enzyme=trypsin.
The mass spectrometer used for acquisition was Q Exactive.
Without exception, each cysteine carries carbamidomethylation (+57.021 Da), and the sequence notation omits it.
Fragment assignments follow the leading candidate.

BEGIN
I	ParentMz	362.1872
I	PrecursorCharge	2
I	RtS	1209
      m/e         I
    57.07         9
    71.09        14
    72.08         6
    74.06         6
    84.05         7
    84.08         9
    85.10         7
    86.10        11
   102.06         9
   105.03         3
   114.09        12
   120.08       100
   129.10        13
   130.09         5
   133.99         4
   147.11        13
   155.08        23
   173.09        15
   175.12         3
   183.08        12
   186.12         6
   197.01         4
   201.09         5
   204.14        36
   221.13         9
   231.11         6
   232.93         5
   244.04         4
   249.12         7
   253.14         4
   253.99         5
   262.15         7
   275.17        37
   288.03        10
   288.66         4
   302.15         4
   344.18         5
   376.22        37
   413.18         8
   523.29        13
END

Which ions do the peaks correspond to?
147.11: y1
204.14: y2
275.17: y3
376.22: y4
523.29: y5
262.15: y5 2+
201.09: b2
129.10: y1-H2O
130.09: y1-NH3
186.12: y2-H2O
253.14: y5-H2O 2+
288.66: y6-H2O 2+
183.08: b2-H2O
102.06: a1
173.09: a2
221.13: internal-FT-CO
231.11: internal-FT-H2O
249.12: internal-FT
74.06: imm(T)
84.05: imm(E-H2O)
84.08: imm(K-NH3)
120.08: imm(F)

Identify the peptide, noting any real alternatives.
EAFTAGK
Confidence: firm, 99%

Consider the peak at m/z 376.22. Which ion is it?
The peak at m/z 376.22 is y4: the last 4 residues (TAGK), charge 1+.

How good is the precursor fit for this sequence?
Theoretical m/z = 362.1872, thus error = -0.1 ppm.

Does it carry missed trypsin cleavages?
No missed sites.

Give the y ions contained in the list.
y1, y2, y3, y4 and y5.